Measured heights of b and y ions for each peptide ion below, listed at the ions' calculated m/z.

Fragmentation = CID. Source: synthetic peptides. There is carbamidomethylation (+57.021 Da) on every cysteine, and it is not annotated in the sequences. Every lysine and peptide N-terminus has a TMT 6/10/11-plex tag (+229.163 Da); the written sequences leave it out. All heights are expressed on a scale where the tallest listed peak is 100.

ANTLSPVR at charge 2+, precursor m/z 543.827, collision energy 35
175.119, 38 <y1>
229.640, 3 <y4^2>
274.187, 1 <y2>
286.182, 1 <y5^2>
301.207, 23 <b1>
336.706, 3 <y6^2>
371.240, 17 <y3>
393.727, 1 <y7^2>
415.250, 18 <b2>
458.272, 18 <y4>
516.298, 32 <b3>
571.356, 14 <y5>
629.382, 37 <b4>
672.404, 96 <y6>
716.414, 100 <b5>
786.447, 31 <y7>
813.467, 3 <b6>
912.535, 70 <b7>

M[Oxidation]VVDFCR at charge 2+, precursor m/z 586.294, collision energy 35
175.119, 2 <y1>
377.206, 3 <b1>
476.274, 3 <b2>
482.218, 100 <y3>
575.342, 3 <b3>
597.245, 2 <y4>
690.369, 53 <b4>
696.313, 4 <y5>
795.382, 7 <y6>
837.438, 5 <b5>
997.468, 3 <b6>

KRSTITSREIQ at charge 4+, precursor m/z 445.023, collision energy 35
147.076, 17 <y1>
248.515, 29 <b2^3>
260.160, 4 <y2>
273.156, 4 <y4^2>
277.525, 8 <b3^3>
294.218, 6 <b1^2>
311.208, 21 <b4^3>
348.903, 10 <b5^3>
367.196, 6 <y6^2>
372.268, 17 <b2^2>
382.585, 25 <b6^3>
389.203, 6 <y3>
397.554, 12 <y10^3>
411.596, 10 <b7^3>
415.784, 10 <b3^2>
423.738, 12 <y7^2>
463.629, 19 <b8^3>
466.308, 4 <b4^2>
474.261, 4 <y8^2>
506.644, 42 <b9^3>
517.777, 50 <y9^2>
522.850, 12 <b5^2>
544.338, 100 <b10^3>
545.304, 48 <y4>
573.374, 4 <b6^2>
587.428, 29 <b1>
595.828, 48 <y10^2>
616.890, 6 <b7^2>
632.336, 15 <y5>
733.384, 19 <y6>
743.529, 2 <b2>
846.468, 4 <y7>
947.516, 4 <y8>

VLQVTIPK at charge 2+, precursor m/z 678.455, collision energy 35
329.239, 18 <b1>
376.276, 8 <y1>
442.323, 15 <b2>
473.328, 100 <y2>
570.381, 32 <b3>
586.413, 9 <y3>
669.450, 21 <b4>
687.460, 13 <y4>
770.497, 23 <b5>
786.529, 16 <y5>
883.581, 28 <b6>
914.587, 10 <y6>
1027.671, 16 <y7>

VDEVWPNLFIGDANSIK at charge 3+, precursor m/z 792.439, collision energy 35
329.239, 3 <b1>
376.276, 96 <y1>
444.266, 4 <b2>
467.264, 4 <y7^2>
489.360, 68 <y2>
523.806, 8 <y8^2>
573.308, 4 <b3>
576.392, 36 <y3>
597.340, 8 <y9^2>
653.882, 5 <y10^2>
672.377, 47 <b4>
690.435, 50 <y4>
710.904, 1 <y11^2>
759.430, 52 <y12^2>
761.472, 27 <y5>
852.470, 9 <y13^2>
858.456, 100 <b5>
876.499, 16 <y6>
902.004, 7 <y14^2>
933.520, 53 <y7>
955.509, 2 <b6>
966.525, 1 <y15^2>
1024.039, 1 <y16^2>
1046.604, 12 <y8>
1069.552, 8 <b7>
1182.636, 32 <b8>
1193.673, 7 <y9>
1329.704, 22 <b9>
1442.788, 13 <b10>
1499.810, 1 <b11>
1685.874, 1 <b13>

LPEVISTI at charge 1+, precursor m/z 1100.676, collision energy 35
343.254, 18 <b1>
440.307, 2 <b2>
569.350, 44 <b3>
668.418, 80 <b4>
758.429, 36 <y7>
781.502, 100 <b5>
868.534, 49 <b6>
969.582, 45 <b7>

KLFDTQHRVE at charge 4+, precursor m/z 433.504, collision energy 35
148.060, 2 <y1>
247.129, 2 <y2>
270.648, 17 <y4^2>
294.218, 5 <b1^2>
350.760, 10 <b2^2>
385.201, 64 <y6^2>
403.230, 14 <y3>
443.596, 3 <b7^3>
481.807, 100 <b4^2>
495.629, 24 <b8^3>
528.652, 8 <b9^3>
532.331, 20 <b5^2>
540.289, 60 <y4>
572.791, 2 <y9^2>
587.428, 6 <b1>
596.361, 22 <b6^2>
664.890, 1 <b7^2>
668.347, 3 <y5>

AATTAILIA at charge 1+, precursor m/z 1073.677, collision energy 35
372.244, 1 <b2>
473.292, 3 <b3>
574.340, 6 <b4>
601.392, 1 <y6>
645.377, 26 <b5>
758.461, 54 <b6>
871.545, 99 <b7>
984.629, 100 <b8>